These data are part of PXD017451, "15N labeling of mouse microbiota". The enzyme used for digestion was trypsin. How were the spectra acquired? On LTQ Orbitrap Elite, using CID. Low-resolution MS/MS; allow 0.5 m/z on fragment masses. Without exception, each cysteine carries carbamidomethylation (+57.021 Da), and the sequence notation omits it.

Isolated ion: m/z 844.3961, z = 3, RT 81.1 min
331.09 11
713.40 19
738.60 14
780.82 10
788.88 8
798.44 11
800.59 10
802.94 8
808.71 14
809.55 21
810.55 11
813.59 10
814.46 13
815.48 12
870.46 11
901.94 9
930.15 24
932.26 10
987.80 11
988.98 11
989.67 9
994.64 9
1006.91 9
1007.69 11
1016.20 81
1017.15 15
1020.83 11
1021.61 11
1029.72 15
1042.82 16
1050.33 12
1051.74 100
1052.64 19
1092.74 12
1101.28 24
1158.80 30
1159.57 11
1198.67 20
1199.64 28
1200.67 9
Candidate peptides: no confident match
Precursor neutral mass: 2530.166 Da